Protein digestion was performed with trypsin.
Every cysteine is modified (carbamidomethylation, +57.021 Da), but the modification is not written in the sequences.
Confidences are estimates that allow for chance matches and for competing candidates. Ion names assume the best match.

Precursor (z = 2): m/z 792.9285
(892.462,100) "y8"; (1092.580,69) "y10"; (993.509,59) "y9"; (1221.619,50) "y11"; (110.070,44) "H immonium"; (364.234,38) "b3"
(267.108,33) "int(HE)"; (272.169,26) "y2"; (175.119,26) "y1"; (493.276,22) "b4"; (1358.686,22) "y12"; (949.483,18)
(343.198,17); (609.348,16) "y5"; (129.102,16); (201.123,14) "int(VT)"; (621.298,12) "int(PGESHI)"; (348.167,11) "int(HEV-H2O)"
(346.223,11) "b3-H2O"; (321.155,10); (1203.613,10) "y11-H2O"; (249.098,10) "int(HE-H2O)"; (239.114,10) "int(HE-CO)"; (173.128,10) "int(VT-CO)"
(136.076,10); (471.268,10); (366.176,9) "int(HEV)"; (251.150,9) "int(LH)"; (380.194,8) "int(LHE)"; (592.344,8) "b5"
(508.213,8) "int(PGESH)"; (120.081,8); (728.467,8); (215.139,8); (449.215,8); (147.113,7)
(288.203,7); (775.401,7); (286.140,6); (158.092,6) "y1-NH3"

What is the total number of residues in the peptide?
The peptide is 14 residues long.

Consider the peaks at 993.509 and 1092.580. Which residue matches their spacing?
The residue matching the gap of 99.071 is valine (V), residue mass 99.068.

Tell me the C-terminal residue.
R (arginine).

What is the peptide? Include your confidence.
LLHEVTPGESHIPR - confident